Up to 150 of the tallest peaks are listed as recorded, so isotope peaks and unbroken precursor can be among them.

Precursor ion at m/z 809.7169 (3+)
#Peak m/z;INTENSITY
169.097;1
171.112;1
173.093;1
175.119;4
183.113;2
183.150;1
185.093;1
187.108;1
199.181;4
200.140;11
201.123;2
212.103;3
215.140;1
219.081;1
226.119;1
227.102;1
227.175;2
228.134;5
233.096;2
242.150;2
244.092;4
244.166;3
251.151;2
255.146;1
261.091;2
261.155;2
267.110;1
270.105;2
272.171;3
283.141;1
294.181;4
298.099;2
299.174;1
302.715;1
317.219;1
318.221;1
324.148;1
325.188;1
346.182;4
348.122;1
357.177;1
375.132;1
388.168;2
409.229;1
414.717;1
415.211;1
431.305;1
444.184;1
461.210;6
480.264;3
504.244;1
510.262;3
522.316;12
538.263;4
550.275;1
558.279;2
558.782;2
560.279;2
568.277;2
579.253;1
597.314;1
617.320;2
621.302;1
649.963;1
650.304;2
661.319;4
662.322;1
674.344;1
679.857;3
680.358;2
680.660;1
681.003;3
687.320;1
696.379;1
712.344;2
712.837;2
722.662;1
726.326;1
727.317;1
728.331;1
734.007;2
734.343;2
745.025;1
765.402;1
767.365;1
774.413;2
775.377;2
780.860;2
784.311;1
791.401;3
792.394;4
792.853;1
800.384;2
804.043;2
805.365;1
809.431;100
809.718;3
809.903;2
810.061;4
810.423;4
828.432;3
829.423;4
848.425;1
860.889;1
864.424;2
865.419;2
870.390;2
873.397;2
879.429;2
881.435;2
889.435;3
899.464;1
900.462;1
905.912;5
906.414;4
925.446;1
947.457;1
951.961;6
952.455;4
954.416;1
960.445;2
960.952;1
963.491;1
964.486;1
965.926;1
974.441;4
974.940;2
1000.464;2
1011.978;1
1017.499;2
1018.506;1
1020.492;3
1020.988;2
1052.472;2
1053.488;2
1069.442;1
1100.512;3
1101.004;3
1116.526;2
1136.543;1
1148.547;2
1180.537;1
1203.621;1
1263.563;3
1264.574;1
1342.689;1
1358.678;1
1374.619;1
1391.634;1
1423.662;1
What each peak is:
  294.181 y2 +FK
  480.264 y3 +W
  617.320 y4 +H
  1358.678 y11
  679.857 y11++
  951.961 y17++
  1020.492 y18++ +H
  680.660 y18+++
  1100.512 y19++ +C[+57.0215]
  734.007 y19+++
  228.134 b2 +NI
  388.168 b3 +C[+57.0215]
  784.311 b7
  954.416 b9 +AV
  1069.442 b10 +D
  870.390 b16++
  905.912 b17++ +A
  974.441 b18++ +H
  1011.978 y18-NH3++
  1148.547 y20-NH3++
  965.926 b18-NH3++
  200.140 a2
  804.043 precursor-NH3+++
  809.718 precursor+++
  680.358 y11++ iso1
  734.343 y19+++ iso1
  906.414 b17++ iso1
  952.455 y17++ iso1
  974.940 b18++ iso1
  1020.988 y18++ iso1
  1101.004 y19++ iso1
Leading candidate: NIC[+57.0215]HGSDAVDSANREIAHWFK (confident, 99%)
Modified residues: carbamidomethylation on C3; Elemental formula: C104H155N33O33S; Calculated mass: 2426.1186 Da; Precursor error: +4.2 ppm; Share of listed intensity explained: 22%; Backbone bonds with an ion: 10 of 20; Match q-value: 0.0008; Organism: Caenorhabditis elegans; Residues the ladder does not order: N1-I2, G5-D7, A8-V9, S11-I16, F20-K21

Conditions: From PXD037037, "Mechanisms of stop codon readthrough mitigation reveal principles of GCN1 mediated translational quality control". Species listed for the study: Caenorhabditis elegans and Homo sapiens. Protease used: trypsin. The measurements used Q Exactive HF as the mass spectrometer and HCD for fragmentation.